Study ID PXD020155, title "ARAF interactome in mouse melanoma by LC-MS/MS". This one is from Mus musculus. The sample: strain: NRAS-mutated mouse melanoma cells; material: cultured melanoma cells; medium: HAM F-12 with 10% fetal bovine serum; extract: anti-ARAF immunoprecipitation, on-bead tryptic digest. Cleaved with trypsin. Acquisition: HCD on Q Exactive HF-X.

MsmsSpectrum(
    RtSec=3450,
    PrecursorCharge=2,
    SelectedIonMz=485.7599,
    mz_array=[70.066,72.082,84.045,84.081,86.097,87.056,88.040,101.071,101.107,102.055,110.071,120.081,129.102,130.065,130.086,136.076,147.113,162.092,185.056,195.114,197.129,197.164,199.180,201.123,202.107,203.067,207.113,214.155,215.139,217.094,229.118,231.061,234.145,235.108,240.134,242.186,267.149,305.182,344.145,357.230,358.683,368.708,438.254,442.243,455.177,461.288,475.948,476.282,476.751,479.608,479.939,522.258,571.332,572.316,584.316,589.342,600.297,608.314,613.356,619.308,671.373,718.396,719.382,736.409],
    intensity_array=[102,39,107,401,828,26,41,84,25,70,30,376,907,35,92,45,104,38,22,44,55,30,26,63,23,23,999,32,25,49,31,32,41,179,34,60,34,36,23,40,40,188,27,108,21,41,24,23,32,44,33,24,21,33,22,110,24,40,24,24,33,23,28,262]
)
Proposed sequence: SFFQRASK (prob. 0.99)
Modified residues: none; Precursor error: +2.1 ppm; Intensity explained: 65%; Backbone bonds with an ion: 7 of 7; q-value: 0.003; Source protein: 2-oxoglutarate dehydrogenase-like, mitochondrial (Ogdhl, E9Q7L0); Protein's organism: Mus musculus; Observed mass: 969.505 Da; Peptide ends: one end was not made by the enzyme
Peak assignments: [(84.045, "imm Q-NH3"), (84.081, "imm K-NH3"), (101.071, "imm Q"), (101.107, "imm K"), (120.081, "imm F"), (129.102, "y1-H2O+"), (130.086, "y1-NH3+"), (147.113, "y1+"), (207.113, "a2+"), (234.145, "y2+"), (235.108, "b2+"), (305.182, "y3+"), (368.708, "y6++"), (442.243, "y7++"), (461.288, "y4+"), (476.751, "parent-H2O++"), (571.332, "y5-H2O+"), (572.316, "y5-NH3+"), (589.342, "y5+"), (718.396, "y6-H2O+"), (719.382, "y6-NH3+"), (736.409, "y6+")]